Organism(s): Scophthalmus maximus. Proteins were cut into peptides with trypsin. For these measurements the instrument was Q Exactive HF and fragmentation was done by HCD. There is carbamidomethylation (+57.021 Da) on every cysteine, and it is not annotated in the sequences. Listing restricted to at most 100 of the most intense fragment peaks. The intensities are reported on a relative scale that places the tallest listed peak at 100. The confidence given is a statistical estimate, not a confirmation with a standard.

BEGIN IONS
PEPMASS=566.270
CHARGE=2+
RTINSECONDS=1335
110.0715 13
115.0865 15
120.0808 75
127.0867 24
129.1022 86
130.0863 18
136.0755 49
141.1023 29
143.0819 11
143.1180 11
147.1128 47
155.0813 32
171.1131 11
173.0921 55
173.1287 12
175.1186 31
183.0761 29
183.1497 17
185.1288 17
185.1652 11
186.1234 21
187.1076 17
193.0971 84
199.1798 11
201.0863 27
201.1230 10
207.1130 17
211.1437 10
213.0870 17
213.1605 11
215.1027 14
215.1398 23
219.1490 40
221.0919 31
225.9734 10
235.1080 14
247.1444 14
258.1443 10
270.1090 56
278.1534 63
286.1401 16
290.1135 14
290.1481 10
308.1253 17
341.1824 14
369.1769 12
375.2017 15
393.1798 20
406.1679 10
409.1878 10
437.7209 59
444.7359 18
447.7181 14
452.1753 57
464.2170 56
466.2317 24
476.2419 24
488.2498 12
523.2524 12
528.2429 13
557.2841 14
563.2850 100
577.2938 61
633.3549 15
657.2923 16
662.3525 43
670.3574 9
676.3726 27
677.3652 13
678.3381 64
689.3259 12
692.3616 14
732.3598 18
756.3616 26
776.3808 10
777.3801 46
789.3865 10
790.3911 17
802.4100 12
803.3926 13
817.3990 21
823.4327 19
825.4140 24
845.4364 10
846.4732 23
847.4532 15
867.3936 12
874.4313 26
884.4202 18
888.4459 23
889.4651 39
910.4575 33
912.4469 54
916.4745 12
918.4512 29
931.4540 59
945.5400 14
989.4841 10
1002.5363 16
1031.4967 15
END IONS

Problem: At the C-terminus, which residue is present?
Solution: K = lysine.

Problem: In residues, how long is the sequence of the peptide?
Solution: Residue count: 11.

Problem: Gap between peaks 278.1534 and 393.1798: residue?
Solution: gap=115.0264; residue=aspartate (D); residue mass=115.0269

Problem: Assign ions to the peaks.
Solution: y1+ +K 147.1128, y2+ +M 278.1534, y3+ +D 393.1798, y4+ +A 464.2170, y5+ +V 563.2850, y6+ +V 662.3525, y7+ +D 777.3801, y8+ +P 874.4313, y8++ 437.7209, y9+ +G 931.4540, y9++ 466.2317, b2+ +EA 201.0863, y1-H2O+ 129.1022, y1-NH3+ 130.0863, b2-H2O+ 183.0761, b5-H2O+ 452.1753, a2+ 173.0921, internal-GPD 270.1090, internal-VAD 286.1401, internal-GPDV 369.1769

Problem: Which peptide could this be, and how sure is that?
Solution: EAGPDVVADMK (very strong)
Likely co-fragmented peptide: GYSFVTTAER, charge 2, m/z 565.78; its peaks: y1+ 175.1186, b2+ 221.0919, b3+ 308.1253, y5+ 577.2938, y7+ 823.4327, y8+ 910.4575